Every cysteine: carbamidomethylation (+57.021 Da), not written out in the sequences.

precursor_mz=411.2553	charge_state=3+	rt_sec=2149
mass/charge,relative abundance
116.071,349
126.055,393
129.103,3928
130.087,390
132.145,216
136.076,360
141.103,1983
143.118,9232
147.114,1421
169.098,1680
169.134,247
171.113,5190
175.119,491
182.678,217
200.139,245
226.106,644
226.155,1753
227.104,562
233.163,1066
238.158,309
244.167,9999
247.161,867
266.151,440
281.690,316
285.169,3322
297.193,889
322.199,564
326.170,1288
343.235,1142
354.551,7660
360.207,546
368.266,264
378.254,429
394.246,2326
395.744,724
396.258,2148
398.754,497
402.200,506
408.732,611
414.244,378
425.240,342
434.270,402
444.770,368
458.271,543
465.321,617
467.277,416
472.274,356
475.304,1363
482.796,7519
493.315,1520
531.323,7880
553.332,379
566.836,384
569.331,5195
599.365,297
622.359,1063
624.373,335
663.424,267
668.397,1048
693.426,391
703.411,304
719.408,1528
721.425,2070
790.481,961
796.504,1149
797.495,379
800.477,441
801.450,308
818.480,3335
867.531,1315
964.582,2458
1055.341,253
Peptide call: VAPPAKVPEVPK, very high, 99%
Mods: none
Elemental formula: C58H98N14O15
Monoisotopic mass: 1230.7336 Da
Matched intensity: 78%
Bond coverage: 11 of 11
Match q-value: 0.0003
Protein: Titin (TTN, A0ABM5EUM0)
Residues: 10768-10779
Observed mass: 1230.744 Da
Stretches of unproven order: none
Peaks accounted for: 147.114 [y1 +K]; 244.167 [y2 +P]; 343.235 [y3 +V]; 472.274 [y4 +E]; 569.331 [y5 +P]; 285.169 [y5^2]; 668.397 [y6 +V]; 398.754 [y7^2 +K]; 867.531 [y8 +A]; 434.270 [y8^2]; 964.582 [y9 +P]; 482.796 [y9^2]; 322.199 [y9^3]; 531.323 [y10^2 +P]; 354.551 [y10^3]; 566.836 [y11^2 +A]; 171.113 [b2 +VA]; 663.424 [b7]; 129.103 [y1-18]; 130.087 [y1-17]; 226.155 [y2-18]; 143.118 [a2]; 141.103 [int(AP-28)]; 169.098 [int(AP)]; 200.139 [int(AK)]; 227.104 [int(PE)]; 266.151 [int(APP)]; 297.193 [int(PAK)]; 326.170 [int(VPE)]; 394.246 [int(PPAK)]; 396.258 [int(PAKV)]; 425.240 [int(VPEV)]; 493.315 [int(PPAKV)]; 622.359 [int(PAKVPE)]

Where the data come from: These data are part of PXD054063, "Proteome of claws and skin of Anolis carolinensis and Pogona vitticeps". The study's record names Anolis carolinensis and Pogona vitticeps. Experimental condition: material: back skin. Digested with trypsin. The measurements used Orbitrap Exploris 480 as the mass spectrometer and HCD for fragmentation.